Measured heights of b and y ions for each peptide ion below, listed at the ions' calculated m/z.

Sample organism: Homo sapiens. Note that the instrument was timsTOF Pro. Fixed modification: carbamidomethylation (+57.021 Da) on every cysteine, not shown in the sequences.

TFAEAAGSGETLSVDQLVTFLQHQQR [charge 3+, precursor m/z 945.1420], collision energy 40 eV
249.123;57 <b2> / 320.160;49 <b3> / 431.236;48 <y3> / 449.203;78 <b4> / 520.240;30 <b5> /
568.295;29 <y4> / 591.277;42 <b6> / 648.299;31 <b7> / 696.354;37 <y5> / 735.331;38 <b8> /
806.434;43 <y13++> / 809.438;41 <y6> / 849.950;30 <y14++> / 921.395;71 <b10> / 956.506;30 <y7> /
957.016;53 <y16++> / 1021.537;23 <y17++> / 1050.048;91 <y18++> / 1057.554;40 <y8> / 1093.564;42 <y19++> /
1122.074;100 <y20++> / 1156.622;21 <y9> / 1157.593;63 <y21++> / 1193.111;35 <y22++> / 1257.633;54 <y23++> /
1293.151;13 <y24++>

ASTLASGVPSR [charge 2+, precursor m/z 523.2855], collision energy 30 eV
359.204;57 <y3> / 373.208;83 <b4> / 444.245;50 <b5> / 515.294;59 <y5> / 602.326;96 <y6> /
673.363;100 <y7> / 786.447;51 <y8> / 887.495;44 <y9>

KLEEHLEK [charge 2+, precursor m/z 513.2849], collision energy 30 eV
389.239;64 <y3> / 526.298;78 <y4> / 637.330;100 <b5> / 655.341;40 <y5> / 750.414;29 <b6> /
784.384;66 <y6> / 879.457;32 <b7> / 897.468;14 <y7>

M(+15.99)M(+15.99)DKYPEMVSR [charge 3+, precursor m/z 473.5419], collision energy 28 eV
359.681;100 <y6++> / 361.219;70 <y3> / 492.260;98 <y4> / 538.200;49 <b4> / 621.302;62 <y5> /
701.263;55 <b5> / 718.355;73 <y6> / 1009.514;21 <y8>